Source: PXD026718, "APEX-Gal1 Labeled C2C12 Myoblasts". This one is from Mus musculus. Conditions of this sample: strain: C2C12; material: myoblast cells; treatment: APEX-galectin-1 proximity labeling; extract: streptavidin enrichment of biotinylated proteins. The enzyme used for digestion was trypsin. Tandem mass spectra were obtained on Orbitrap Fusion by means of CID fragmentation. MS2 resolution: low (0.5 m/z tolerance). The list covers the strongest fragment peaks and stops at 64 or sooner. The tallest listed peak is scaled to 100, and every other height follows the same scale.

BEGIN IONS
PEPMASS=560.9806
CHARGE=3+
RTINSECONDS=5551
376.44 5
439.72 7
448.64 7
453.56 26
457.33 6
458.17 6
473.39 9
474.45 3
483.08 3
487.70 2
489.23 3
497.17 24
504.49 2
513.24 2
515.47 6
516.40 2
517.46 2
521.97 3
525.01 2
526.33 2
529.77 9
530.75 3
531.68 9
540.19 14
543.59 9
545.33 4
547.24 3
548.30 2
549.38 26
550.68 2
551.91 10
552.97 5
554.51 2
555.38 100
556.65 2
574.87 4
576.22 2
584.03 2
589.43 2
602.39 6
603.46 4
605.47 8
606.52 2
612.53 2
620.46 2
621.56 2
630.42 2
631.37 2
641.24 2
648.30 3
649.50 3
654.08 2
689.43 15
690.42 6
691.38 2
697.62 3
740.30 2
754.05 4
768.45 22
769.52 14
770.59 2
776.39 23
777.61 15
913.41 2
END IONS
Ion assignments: b5++ = 453.56, y9++ = 457.33, b6++ or y5-H2O = 497.17, y5 = 515.47, y5 iso1 = 516.40, y10-H2O++ = 529.77, b7++ = 540.19, parent-H2O+++ = 555.38, y6 = 602.39, b3 = 605.47, b3 iso1 = 606.52, y7 = 689.43, y7 iso1 = 690.42, b12++ = 754.05, b4 = 768.45, b4 iso1 = 769.52, y8 = 776.39
Best candidate: (+229.16)-VYIYHSSSGGLLR
Probability correct: 99%
Mods: a TMT 6/10/11-plex tag on the N-terminus | Molecular formula: C74[13C]4H122N19[15N]O21 | Theoretical neutral mass: 1679.9198 Da | Error: +0.1 ppm | Matched intensity: 60% | Backbone bonds with an ion: 7 of 12 | Organism: Mus musculus | Measured neutral mass: 1679.920 Da | Order taken from the database: V1-I3, G9-L12